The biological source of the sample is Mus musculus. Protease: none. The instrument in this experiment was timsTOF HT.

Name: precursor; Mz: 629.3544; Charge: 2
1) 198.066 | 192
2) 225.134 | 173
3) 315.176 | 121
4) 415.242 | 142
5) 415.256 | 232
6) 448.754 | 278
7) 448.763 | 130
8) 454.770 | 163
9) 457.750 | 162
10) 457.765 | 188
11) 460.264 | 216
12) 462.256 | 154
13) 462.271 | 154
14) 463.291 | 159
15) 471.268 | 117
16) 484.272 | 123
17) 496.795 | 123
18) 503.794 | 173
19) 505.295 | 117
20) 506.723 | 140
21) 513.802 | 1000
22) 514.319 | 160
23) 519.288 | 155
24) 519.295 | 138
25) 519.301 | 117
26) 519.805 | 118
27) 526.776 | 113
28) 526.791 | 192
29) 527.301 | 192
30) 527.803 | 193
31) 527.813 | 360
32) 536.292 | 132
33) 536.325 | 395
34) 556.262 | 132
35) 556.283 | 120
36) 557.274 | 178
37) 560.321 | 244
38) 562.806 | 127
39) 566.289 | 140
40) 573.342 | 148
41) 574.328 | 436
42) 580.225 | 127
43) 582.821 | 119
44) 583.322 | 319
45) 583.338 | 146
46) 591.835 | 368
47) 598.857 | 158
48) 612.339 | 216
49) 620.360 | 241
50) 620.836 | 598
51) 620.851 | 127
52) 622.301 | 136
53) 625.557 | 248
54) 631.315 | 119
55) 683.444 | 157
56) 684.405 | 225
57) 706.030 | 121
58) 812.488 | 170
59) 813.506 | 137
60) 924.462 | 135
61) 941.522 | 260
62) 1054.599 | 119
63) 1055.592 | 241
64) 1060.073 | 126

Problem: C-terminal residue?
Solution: Residue: glycine (G).

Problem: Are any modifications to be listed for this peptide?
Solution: The answer is no.

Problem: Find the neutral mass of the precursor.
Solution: It comes to 1256.694 Da, via (m/z − 1.00728) × 2.

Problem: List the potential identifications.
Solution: SARQKLQELQG (99%)

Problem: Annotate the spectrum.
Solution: 620.836 precursor-NH3++, 591.835 b10++, 583.322 b10-NH3++, 941.522 b8, 684.405 b6, 527.803 b9++, 812.488 b7, 519.288 b9-NH3++, 462.256 b8-H2O++, 556.262 y5-H2O, 315.176 b3, 582.821 b10-H2O++, 1054.599 b9, 471.268 b8++

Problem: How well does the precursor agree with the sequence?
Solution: We calculate m/z 629.3491, so the error is +8.4 ppm.

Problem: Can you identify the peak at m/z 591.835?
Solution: Peak m/z 591.835 -> b10++: the first 10 residues (SARQKLQELQ), charge 2+.